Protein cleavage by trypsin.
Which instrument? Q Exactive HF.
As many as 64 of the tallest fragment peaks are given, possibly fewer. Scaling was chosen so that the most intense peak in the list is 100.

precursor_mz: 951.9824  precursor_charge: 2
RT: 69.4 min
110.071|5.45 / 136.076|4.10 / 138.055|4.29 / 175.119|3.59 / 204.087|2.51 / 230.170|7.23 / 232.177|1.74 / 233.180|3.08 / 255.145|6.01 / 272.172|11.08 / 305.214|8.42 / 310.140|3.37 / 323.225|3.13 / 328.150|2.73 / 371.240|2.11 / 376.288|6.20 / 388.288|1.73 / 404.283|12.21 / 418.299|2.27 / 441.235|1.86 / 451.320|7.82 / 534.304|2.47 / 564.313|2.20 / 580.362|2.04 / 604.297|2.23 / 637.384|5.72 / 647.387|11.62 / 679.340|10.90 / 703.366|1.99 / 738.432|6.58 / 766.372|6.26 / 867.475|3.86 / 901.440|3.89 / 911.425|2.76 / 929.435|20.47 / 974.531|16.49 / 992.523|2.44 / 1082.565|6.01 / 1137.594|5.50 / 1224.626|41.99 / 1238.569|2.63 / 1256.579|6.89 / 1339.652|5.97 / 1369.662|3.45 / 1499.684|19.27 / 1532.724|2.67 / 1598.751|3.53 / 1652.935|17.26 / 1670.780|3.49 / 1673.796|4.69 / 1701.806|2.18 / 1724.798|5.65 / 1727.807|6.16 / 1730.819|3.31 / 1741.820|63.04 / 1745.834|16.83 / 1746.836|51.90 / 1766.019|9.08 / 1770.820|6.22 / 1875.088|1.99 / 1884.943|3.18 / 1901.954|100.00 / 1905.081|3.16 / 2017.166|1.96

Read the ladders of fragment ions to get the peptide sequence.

Precursor neutral mass is 1901.950 Da (m/z 951.9824, charge state 2+).

The y series is read from the C-terminus and starts from water plus a proton (19.018):
y1 175.119: +156.101 = R
y2 272.172: +97.053 = P
y3 371.240: +99.068 = V
y4 534.304: +163.064 = Y
y5 647.387: +113.083 = L/I
y(n) 974.531: +327.144 = an unassigned stretch
y(n) 1137.594: +163.063 = Y
y(n) 1224.626: +87.032 = S
y(n) 1339.652: +115.026 = D
y(n) 1499.684: +160.032 = C(+57.02)
What is left from the last y ion to MH+: 403.27 = V with the terminal +304.21

b series, N-terminal end first, starting from the mass of a proton (1.007):
b1 404.283: +403.276 = V with the terminal +304.21
b2 564.313: +160.030 = C(+57.02)
b3 679.340: +115.027 = D
b4 766.372: +87.032 = S
b5 929.435: +163.063 = Y
b(n) 1256.579: +327.144 = an unassigned stretch
b(n) 1369.662: +113.083 = L/I
b(n) 1532.724: +163.062 = Y
Gap between the last b ion and the whole peptide (MH+, less water): 352.22 = an unassigned stretch

The steps fix [TMTpro]-VC[Carbamidomethyl]DSY(327.144 Da)LYVPR, where a mass stands for residues that they leave open. Leu and Ile weigh the same, so both are written L.

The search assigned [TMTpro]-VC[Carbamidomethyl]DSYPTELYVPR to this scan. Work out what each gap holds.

327.144 Da is PTE, whose residues add up to 327.143.
Total: 1901.952 Da calculated, 1901.950 Da from the precursor.

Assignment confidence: very strong, 99%
Assignments: y10 1224.626; b5 929.435; y12 1499.684; y8 974.531; b1 404.283; y5 647.387; y2 272.172; b3 679.340; intact tag 305.214; b8 1256.579; b4 766.372; a1 376.288; y2-NH3 255.145; y11 1339.652; y9 1137.594; imm. Y 136.076; a5 901.440; y1 175.119; b9 1369.662; int(PTE-H2O) 310.140; b5-H2O 911.425; int(PTE) 328.150; b10 1532.724; b8-H2O 1238.569; y4 534.304; y10-NH3(2+) 604.297; b2 564.313; y3 371.240; int(PTELYV) 703.366; int(PTEL) 441.235